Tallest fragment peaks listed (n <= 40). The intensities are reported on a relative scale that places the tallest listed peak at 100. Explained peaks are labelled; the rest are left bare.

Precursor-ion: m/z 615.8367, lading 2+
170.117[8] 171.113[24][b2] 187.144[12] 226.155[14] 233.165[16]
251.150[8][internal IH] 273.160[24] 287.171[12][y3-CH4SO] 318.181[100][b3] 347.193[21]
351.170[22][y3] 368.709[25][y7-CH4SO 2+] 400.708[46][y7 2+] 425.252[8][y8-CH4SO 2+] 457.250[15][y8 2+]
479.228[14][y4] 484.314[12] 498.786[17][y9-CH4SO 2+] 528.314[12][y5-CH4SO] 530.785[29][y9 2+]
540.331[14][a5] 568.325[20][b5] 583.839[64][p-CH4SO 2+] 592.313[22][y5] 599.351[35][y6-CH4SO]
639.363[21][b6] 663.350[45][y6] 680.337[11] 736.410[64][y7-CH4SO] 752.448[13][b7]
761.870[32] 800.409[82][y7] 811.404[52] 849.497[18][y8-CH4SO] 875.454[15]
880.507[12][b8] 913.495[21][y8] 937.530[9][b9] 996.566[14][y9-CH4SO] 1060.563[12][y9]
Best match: GIFIHAIQGM[Oxidation]K 99%
Modifications: oxidation on M10 | Elemental formula: C56H91N15O14S | Monoisotopic mass: 1229.6591 Da | Precursor error: -0.2 ppm | Intensity explained: 79% | Backbone bonds with an ion: 8 of 10 | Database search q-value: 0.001 | Measured neutral mass: 1229.659 Da

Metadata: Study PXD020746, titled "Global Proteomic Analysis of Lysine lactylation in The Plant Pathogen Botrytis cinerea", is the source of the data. The sample: organism: Botrytis cinerea; strain: B05.10; material: mycelium; genotype: wild type; medium: YEPD; extract: anti-lactyllysine enriched tryptic peptides. The proteins had been digested by trypsin. MS/MS on Q Exactive HF, fragmentation by HCD.